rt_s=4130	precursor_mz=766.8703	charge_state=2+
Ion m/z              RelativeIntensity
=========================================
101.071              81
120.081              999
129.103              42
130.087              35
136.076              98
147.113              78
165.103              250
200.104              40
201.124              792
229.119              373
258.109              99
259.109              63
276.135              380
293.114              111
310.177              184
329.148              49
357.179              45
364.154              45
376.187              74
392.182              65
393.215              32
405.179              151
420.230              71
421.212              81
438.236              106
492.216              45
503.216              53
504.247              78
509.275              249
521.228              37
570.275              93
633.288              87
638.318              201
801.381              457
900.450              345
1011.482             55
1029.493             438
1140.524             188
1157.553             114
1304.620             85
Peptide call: DIFQEVYEAQYK (99%)
Modified residues: none | Formula: C71H101N15O23 | Monoisotopic mass: 1531.7195 Da | Explained intensity: 93% | Bonds covered: 10 of 11 | Organism: Saccharomyces cerevisiae | Observed mass: 1531.726 Da
Peak identities:
  101.071 imm. Q
  120.081 imm. F
  129.103 y1-H2O
  130.087 y1-NH3
  136.076 imm. Y
  147.113 y1
  200.104 int. AQ
  201.124 a2
  229.119 b2
  258.109 int. QE
  276.135 int. FQ
  293.114 int. YE
  310.177 y2
  329.148 int. EAQ
  357.179 int. QEV
  364.154 int. YEA
  376.187 b3
  392.182 int. EVY
  405.179 int. FQE
  421.212 y3-NH3
  438.236 y3
  504.247 b4
  509.275 y4
  521.228 int. EVYE
  570.275 y9-H2O 2+
  633.288 b5
  638.318 y5
  801.381 y6
  900.450 y7
  1011.482 y8-H2O
  1029.493 y8
  1140.524 y9-NH3
  1157.553 y9
  1304.620 y10

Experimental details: Derived from Saccharomyces cerevisiae. The sample: material: mitochondria; genotype: wild type; method: Orbitrap Exploris 480, DDA positive mode. Proteins were digested with trypsin. Frag. method: HCD.